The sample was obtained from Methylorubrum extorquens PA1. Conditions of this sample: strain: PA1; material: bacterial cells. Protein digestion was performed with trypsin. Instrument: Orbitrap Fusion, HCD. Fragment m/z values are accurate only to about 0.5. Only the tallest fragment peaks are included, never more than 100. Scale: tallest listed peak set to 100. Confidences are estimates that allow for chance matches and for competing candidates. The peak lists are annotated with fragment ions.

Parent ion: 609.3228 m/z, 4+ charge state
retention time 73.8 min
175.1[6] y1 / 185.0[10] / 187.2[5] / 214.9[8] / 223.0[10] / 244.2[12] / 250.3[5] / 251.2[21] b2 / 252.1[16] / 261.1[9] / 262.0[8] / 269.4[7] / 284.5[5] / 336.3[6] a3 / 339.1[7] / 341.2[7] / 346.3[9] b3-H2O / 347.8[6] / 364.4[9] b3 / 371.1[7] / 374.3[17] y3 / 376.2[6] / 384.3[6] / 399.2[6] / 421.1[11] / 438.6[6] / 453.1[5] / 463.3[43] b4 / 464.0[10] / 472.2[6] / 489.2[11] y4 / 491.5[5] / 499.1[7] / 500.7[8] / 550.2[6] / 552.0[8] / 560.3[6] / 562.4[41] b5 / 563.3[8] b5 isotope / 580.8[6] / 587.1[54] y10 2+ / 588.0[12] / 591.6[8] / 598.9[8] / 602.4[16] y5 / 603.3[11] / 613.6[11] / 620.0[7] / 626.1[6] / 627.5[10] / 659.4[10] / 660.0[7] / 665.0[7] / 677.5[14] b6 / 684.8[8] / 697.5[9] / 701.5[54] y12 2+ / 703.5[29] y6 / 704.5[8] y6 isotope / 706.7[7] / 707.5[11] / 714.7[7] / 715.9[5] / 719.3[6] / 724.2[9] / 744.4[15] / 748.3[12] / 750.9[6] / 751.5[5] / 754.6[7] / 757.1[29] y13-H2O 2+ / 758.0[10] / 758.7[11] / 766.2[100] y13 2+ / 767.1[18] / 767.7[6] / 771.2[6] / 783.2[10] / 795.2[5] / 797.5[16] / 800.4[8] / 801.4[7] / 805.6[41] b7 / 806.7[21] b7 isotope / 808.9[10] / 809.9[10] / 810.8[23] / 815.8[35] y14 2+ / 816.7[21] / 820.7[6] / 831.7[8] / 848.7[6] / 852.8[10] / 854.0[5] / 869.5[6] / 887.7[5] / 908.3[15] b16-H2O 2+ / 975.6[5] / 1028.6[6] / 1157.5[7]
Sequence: HLLVVDQVENDAREITLDQAR
Confidence: 99%
Also possible: none close
Modifications: none
Elemental formula: C103H172N32O36
Monoisotopic mass: 2433.2612 Da
Precursor error: +0.4 ppm
Matched intensity: 47%
Backbone bonds with an ion: 14 of 20
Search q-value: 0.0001
Protein match: Transcription termination/antitermination protein NusA (nusA, A0A2N9AQV6)
Position in protein: 67-87
Species: Methylorubrum extorquens
Neutral mass: 2433.262 Da